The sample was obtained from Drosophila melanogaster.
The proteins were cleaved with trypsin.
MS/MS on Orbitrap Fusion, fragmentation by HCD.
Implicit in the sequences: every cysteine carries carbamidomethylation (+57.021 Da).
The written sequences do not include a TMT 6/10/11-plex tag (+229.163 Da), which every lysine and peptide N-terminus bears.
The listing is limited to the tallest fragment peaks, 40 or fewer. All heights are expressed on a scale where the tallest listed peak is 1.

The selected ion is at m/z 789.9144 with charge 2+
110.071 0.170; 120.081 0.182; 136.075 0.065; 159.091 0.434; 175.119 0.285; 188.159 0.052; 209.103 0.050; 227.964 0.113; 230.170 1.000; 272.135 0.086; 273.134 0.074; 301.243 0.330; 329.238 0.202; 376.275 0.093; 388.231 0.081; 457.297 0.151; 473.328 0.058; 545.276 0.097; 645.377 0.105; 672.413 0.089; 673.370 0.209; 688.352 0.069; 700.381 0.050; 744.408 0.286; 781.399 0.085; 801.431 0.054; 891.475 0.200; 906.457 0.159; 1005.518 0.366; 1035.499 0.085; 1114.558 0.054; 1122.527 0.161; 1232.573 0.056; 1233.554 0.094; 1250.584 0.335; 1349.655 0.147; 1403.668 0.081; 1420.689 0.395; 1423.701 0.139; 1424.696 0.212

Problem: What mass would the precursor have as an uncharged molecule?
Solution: The expression (m/z − 1.00728) × 2 evaluates to 1577.814 Da.

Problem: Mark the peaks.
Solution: y1 +R = 175.119, y3 +VN = 388.231, y5 +NW = 688.352, y7 +AF = 906.457, y8 +E = 1035.499, y9 +S = 1122.527, y10 +Q = 1250.584, b1 +V = 329.238, b2 +Q = 457.297, b4 +SE = 673.370, b5 +A = 744.408, b6 +F = 891.475, b7 +N = 1005.518, y2-NH3 = 272.135, y10-H2O = 1232.573, y10-NH3 = 1233.554, a1 = 301.243, a4 = 645.377, prec-NH3++ = 781.399, F immonium = 120.081, W immonium = 159.091, intact tag = 230.170

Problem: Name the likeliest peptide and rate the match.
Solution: VQSEAFNWVNR
Certainty: 99%

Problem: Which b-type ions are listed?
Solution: b1, b2, b4, b5, b6 and b7.